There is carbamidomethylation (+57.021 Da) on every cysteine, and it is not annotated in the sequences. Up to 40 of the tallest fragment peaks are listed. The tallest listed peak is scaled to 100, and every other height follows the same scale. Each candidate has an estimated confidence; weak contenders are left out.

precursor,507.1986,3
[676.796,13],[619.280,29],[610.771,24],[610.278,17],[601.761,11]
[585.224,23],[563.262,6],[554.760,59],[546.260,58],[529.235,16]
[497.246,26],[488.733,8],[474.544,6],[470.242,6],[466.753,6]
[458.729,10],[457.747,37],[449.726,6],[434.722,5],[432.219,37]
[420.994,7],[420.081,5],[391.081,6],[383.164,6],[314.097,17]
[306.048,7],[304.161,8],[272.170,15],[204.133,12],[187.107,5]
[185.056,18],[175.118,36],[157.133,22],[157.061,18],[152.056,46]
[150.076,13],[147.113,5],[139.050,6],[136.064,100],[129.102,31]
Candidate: S(+79.97)DEDRYQNGAER (99%)
Mods: phosphorylation on S1; Bond coverage: 8 of 11; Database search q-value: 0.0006; Protein match: Pre-mRNA-splicing factor CWC22 homolog (CWC22, Q9HCG8); Residues: 866-877; Organism: Homo sapiens; Precursor neutral mass: 1518.574 Da
Peaks accounted for: 175.118 y1, 185.056 b2-98, 304.161 y2, 314.097 b3-98, 432.219 y4, 474.544 prec-98^3, 488.733 y8-17^2, 497.246 y8^2, 529.235 y5-17, 546.260 y5, 554.760 y9^2, 585.224 b5-98, 610.278 y10-18^2, 610.771 y10-17^2, 619.280 y10^2, 676.796 y11^2

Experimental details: The sample was obtained from Homo sapiens. Recorded for this sample: material: cancer cell line. The digesting enzyme was trypsin. MS/MS acquired on Q Exactive Plus.